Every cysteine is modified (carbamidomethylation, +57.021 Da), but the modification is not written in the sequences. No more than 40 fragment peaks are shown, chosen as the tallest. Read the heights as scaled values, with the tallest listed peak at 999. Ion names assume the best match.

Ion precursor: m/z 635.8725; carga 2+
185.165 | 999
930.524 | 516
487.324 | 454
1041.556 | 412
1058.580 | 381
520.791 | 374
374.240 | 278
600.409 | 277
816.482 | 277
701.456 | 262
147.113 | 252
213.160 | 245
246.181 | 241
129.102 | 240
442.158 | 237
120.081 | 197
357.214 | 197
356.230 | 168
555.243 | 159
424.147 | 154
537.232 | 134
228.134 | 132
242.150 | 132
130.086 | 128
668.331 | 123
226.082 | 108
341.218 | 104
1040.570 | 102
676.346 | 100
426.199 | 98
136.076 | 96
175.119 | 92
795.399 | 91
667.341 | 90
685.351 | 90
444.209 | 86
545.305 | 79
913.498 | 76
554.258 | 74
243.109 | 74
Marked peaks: y1-18 129.102; y1-17 130.086; y1 147.113; a2 185.165; b2 213.160; internal-VQ 228.134; internal-LQ 242.150; internal-QN 243.109; y2 246.181; b3 341.218; y3-18 356.230; y3-17 357.214; y3 374.240; internal-NDTL 444.209; y4 487.324; y9-18^2 520.791; y5 600.409; y6 701.456; y7 816.482; y8-17 913.498; y8 930.524; y9-18 1040.570; y9-17 1041.556; y9 1058.580
Proposed sequence: LVQNDTLLQVK
Estimated confidence: very strong
Modifications: none; Theoretical neutral mass: 1269.7293 Da; Precursor error: +0.9 ppm; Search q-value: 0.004; Peptide ends: one end was not made by the enzyme; Residues the ladder does not order: L1-V2

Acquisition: Sample species: Homo sapiens. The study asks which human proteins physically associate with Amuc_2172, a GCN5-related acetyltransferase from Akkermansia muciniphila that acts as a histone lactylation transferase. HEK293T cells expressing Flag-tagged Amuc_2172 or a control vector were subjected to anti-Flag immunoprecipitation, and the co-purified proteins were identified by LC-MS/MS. Recorded for this sample: strain: HEK293T; material: cells; genotype: control vector; treatment: control (empty vector); extract: anti-Flag immunoprecipitation. Protease for the digest: trypsin. MS/MS on Orbitrap Fusion Lumos, fragmentation by HCD.